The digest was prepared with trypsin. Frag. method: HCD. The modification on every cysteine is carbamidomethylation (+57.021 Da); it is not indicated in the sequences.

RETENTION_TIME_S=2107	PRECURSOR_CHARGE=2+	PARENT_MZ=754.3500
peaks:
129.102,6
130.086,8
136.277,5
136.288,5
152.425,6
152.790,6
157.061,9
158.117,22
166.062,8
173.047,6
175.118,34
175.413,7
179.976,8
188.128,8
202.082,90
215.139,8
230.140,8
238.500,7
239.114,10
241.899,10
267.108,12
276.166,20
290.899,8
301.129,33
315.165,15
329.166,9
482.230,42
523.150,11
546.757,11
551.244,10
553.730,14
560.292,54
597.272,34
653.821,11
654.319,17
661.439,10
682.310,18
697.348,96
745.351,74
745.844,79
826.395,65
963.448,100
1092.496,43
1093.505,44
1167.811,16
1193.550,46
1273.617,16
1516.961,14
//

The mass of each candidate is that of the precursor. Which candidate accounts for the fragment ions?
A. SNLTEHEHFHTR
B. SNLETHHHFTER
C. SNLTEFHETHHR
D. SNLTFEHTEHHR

A: SNLTEHEHFHTR.

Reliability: firm
Interpreted peaks: 175.12 -> y1+ +R, 276.17 -> y2+ +T, 560.29 -> y4+ +FH, 697.35 -> y5+ +H, 826.40 -> y6+ +E, 963.45 -> y7+ +H, 482.23 -> y7++, 1092.50 -> y8+ +E, 546.76 -> y8++, 1193.55 -> y9+ +T, 597.27 -> y9++, 653.82 -> y10++ +L, 202.08 -> b2+ +SN, 315.17 -> b3+ +L, 682.31 -> b6+ +TEH, 654.32 -> a6+, 745.35 -> precursor-H2O++, 745.84 -> precursor-NH3++, 215.14 -> internal LT, 239.11 -> internal HT, 267.11 -> internal EH, 1093.51 -> y8+ isotope